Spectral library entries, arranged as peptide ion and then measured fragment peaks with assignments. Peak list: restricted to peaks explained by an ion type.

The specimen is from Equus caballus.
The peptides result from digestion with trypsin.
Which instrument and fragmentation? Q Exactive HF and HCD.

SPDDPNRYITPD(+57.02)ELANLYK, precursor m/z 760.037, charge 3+
1220.609	0.28 "y10"
1159.543	0.27 "b10"
1141.533	0.15 "b10-H2O"
1119.569	1.00 "y9"
1102.540	0.14 "y9-NH3"
1058.490	0.27 "b9"
1047.510	0.16 "y17(2+)"
1030.491	0.14 "a9"
1022.512	0.27 "y8"
945.409	0.44 "b8"
917.418	0.16 "a8"
850.468	0.23 "y7"
782.341	0.17 "b7"
745.401	0.27 "internal PNRYIT"
644.352	0.21 "internal PNRYI"
608.344	0.32 "y5"
583.268	0.13 "internal PD(+57.02)ELA"
560.288	0.75 "y9(2+)"
537.306	0.23 "y4"
512.232	0.20 "internal PD(+57.02)EL"
473.207	0.37 "b8(2+)"
423.259	0.13 "y3"
415.143	0.37 "b4"
399.149	0.33 "internal PD(+57.02)E"
391.676	0.26 "b7(2+)"
328.114	0.33 "internal PDD"
310.176	0.36 "y2"
300.120	0.27 "b3"
282.108	0.13 "b3-H2O"
185.092	0.50 "b2"
157.097	0.62 "a2"
147.113	0.43 "y1"
136.076	0.68 "imm(Y)"
130.086	0.22 "y1-NH3"
129.102	0.69 "y1-H2O"
Probability: 85%

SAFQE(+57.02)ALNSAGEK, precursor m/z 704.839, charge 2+
1250.600	0.04 "y11"
1103.533	0.10 "y10"
1086.507	0.17 "y10-NH3"
1085.524	0.03 "y10-H2O"
975.473	0.38 "y9"
958.451	0.04 "y9-NH3"
789.409	0.53 "y8"
772.386	0.04 "y8-NH3"
718.373	0.29 "y7"
701.347	0.02 "y7-NH3"
691.305	0.02 "b6"
620.264	0.04 "b5"
617.290	0.03 "y11-NH3(2+)"
605.288	0.30 "y6"
602.256	0.04 "b5-H2O"
588.260	0.06 "y6-NH3"
552.266	0.02 "y10(2+)"
543.264	0.14 "y10-H2O(2+)"
491.246	0.21 "y5"
462.196	0.06 "internal FQE(+57.02)"
434.204	0.04 "b4"
417.179	0.03 "b4-NH3"
404.214	0.13 "y4"
345.139	0.02 "internal SAGE"
333.177	0.22 "y3"
315.167	0.04 "y3-H2O"
315.129	0.06 "internal QE(+57.02)"
306.145	0.11 "b3"
297.120	0.03 "internal QE(+57.02)-H2O"
288.135	0.04 "b3-H2O"
287.135	0.05 "internal QE(+57.02)-CO"
276.133	0.34 "internal FQ"
258.144	0.04 "y2-H2O"
228.135	0.03 "internal LN"
219.113	0.03 "internal AF"
202.082	0.03 "internal NS"
200.140	0.02 "internal LN-CO"
191.118	0.04 "internal AF-CO"
187.072	0.02 "internal GE"
159.077	0.25 "b2"
147.113	0.12 "y1"
141.066	0.03 "b2-H2O"
131.081	0.15 "a2"
130.087	0.06 "y1-NH3"
129.102	0.21 "y1-H2O"
120.081	1.00 "imm(F)"
101.071	0.07 "imm(Q)"
Probability: 90%